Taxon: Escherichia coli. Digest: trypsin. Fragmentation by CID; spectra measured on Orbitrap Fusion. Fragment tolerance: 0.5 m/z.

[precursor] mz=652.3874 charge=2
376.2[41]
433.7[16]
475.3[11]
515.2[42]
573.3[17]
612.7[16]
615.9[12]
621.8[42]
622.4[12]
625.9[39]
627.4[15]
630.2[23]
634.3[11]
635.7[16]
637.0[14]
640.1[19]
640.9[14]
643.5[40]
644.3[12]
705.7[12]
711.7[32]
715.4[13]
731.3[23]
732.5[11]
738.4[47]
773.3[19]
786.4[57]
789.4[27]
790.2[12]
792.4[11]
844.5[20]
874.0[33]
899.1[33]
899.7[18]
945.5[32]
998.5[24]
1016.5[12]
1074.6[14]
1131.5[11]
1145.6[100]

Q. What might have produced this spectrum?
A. [TMT6plex]-ETLAAAIVMR (secure, 99%)

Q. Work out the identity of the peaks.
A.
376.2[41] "n/a"
433.7[16] "n/a"
475.3[11] "n/a"
515.2[42] "n/a"
573.3[17] "b3"
612.7[16] "n/a"
615.9[12] "n/a"
621.8[42] "n/a"
622.4[12] "n/a"
625.9[39] "n/a"
627.4[15] "n/a"
630.2[23] "n/a"
634.3[11] "n/a"
635.7[16] "n/a"
637.0[14] "n/a"
640.1[19] "n/a"
640.9[14] "n/a"
643.5[40] "prec-H2O++"
644.3[12] "b4"
705.7[12] "n/a"
711.7[32] "n/a"
715.4[13] "b5"
731.3[23] "y7"
732.5[11] "y7 13C"
738.4[47] "n/a"
773.3[19] "n/a"
786.4[57] "b6"
789.4[27] "n/a"
790.2[12] "n/a"
792.4[11] "n/a"
844.5[20] "y8"
874.0[33] "n/a"
899.1[33] "n/a"
899.7[18] "n/a"
945.5[32] "y9"
998.5[24] "b8"
1016.5[12] "n/a"
1074.6[14] "n/a"
1131.5[11] "n/a"
1145.6[100] "n/a"